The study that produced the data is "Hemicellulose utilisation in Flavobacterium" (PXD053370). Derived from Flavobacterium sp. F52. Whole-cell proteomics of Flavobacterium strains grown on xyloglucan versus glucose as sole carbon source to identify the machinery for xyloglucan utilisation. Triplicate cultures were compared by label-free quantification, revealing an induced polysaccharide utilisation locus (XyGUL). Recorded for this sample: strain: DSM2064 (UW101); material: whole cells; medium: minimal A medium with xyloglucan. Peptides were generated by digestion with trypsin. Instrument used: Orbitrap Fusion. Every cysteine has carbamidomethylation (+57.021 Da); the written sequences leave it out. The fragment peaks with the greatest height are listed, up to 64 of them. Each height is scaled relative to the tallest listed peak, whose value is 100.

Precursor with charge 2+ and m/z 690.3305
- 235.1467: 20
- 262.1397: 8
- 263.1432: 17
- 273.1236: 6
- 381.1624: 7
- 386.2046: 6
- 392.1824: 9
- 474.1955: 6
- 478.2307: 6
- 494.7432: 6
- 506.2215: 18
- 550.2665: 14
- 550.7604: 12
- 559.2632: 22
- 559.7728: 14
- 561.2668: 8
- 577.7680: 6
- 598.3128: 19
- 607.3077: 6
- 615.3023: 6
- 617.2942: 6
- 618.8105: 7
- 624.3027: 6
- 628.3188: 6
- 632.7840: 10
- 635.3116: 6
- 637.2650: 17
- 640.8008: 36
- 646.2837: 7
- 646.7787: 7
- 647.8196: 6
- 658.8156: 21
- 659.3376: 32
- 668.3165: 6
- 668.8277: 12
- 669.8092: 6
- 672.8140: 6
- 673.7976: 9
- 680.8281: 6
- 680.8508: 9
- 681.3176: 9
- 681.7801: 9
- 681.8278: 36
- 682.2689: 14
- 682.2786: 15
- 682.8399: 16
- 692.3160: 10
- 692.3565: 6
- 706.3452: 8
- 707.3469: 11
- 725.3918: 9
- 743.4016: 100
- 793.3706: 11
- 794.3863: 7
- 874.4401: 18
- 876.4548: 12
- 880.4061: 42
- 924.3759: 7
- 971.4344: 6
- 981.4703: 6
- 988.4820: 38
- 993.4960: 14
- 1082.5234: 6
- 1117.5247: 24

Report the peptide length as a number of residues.
Its length is 11 residues.

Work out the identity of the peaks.
m/z 235.1467: a2+
m/z 262.1397: y2+
m/z 263.1432: b2+
m/z 392.1824: b3+
m/z 478.2307: a4+
m/z 494.7432: y8++
m/z 506.2215: b4+
m/z 550.2665: y9-H2O++
m/z 550.7604: b9-H2O++
m/z 559.2632: y9++
m/z 559.7728: b9++
m/z 617.2942: b10++
m/z 637.2650: b5+
m/z 640.8008: y10++
m/z 681.3176: p-H2O++
m/z 681.8278: p-NH3++
m/z 725.3918: y6-H2O+
m/z 743.4016: y6+
m/z 874.4401: y7+
m/z 988.4820: y8+
m/z 1117.5247: y9+

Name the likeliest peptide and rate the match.
VYENMPERVDK
Posterior probability: 0.99
Could also be: none found
Probably mixed in: NGTLISSGTGQTSR (2+), giving b4+ 386.2046, y7+ 706.3452, y9+ 880.4061, y10+ 993.4960